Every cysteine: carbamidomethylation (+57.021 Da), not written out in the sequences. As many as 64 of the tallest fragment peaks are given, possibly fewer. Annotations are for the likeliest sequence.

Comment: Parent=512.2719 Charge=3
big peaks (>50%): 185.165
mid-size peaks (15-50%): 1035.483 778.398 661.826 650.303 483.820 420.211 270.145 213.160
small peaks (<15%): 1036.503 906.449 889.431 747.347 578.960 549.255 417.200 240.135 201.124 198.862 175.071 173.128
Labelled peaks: 420.21 y4 | 549.26 y5 +E | 650.30 y6 +T | 778.40 y7 +K | 906.45 y8 +Q | 1035.48 y9 +E | 661.83 y12++ +SSI | 213.16 b2 +VI | 889.43 y8-NH3 | 185.17 a2 | 173.13 internal-IS-CO | 175.07 internal-SS | 201.12 internal-IS | 417.20 internal-SSIE
Possible identities:
* VISSIEQKTEGSEK, 99%
Formula: C64H111N17O26; Share of listed intensity explained: 77%; Backbone bonds with an ion: 7 of 13; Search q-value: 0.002; Measured neutral mass: 1533.794 Da

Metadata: Recorded for this sample: organism: Trichodesmium; material: colonies of mixed morphology; setting: open ocean surface, subtropical Atlantic; extract: SDS protein extract, tryptic digest. Enzyme used for proteolysis: trypsin. Which instrument? Q Exactive HF.